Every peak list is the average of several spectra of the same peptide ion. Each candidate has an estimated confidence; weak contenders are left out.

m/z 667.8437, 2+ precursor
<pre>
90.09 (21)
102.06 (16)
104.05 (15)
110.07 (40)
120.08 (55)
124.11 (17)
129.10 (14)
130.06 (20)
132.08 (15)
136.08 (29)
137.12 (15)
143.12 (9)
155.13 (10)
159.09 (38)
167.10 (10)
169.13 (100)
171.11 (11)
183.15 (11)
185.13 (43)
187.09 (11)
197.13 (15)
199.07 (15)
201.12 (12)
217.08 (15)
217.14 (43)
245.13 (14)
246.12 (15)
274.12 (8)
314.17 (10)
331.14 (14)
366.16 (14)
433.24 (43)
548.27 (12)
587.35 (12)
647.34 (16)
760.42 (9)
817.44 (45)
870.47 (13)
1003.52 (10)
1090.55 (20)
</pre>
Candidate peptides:
- LMSWGLVDTFR[Label:13C(6)15N(4)] - 99%
Mods: a heavy SILAC label on R11
Elemental formula: C55[13C]6H93N11[15N]4O16S
Monoisotopic mass: 1333.6728 Da
Source protein: Exodeoxyribonuclease III (xthA, P09030)
Protein positions: 190-200
Organism: Escherichia coli
Order not fixed by the main ion series: L1-M2, S3-W4, T9-F10
Labelled peaks: 104.05 [imm M], 120.08 [imm F], 143.12 [int GL-CO], 159.09 [imm W], 171.11 [int GL], 185.13 [y1], 199.07 [int DT-H2O], 217.08 [int DT], 217.14 [a2], 245.13 [b2], 246.12 [int SW-CO], 274.12 [int SW], 331.14 [int SWG], 433.24 [y3], 548.27 [y4], 647.34 [y5], 760.42 [y6], 817.44 [y7], 1090.55 [y9]

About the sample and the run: Sampled organism(s): Escherichia coli. Peptides were fragmented with HCD.